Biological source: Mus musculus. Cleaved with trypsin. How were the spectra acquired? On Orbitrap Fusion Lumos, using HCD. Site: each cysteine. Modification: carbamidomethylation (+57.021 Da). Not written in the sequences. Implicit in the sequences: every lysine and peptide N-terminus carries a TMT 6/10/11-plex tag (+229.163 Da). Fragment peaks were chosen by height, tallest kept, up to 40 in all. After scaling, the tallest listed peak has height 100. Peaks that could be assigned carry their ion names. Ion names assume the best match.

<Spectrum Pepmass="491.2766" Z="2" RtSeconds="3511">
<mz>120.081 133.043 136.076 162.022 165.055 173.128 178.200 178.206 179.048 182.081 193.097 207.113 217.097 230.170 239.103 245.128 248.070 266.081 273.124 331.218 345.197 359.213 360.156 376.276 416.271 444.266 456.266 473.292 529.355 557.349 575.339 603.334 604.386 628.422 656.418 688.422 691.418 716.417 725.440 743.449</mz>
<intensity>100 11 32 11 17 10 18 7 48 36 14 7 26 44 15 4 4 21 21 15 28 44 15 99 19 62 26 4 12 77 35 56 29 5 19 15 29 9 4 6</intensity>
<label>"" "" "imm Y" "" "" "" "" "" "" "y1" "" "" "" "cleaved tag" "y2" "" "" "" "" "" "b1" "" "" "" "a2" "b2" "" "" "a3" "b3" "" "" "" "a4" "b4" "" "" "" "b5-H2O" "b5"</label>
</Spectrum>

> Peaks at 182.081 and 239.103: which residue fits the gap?
A difference of 57.022 is observed; it matches glycine (G), residue mass 57.021.

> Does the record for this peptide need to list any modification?
None to report.

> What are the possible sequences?
DVLVSGY
P(correct): 99%
Close rivals: none in contention

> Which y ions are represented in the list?
y1 and y2.

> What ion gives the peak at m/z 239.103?
The ion y2 accounts for m/z 239.103: the last 2 residues (GY), charge 1+.

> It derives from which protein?
Sulfotransferase 2A6 (Sult2a6, B2RVI8), residues 125 to 131; number of other genes with the same peptide: 1.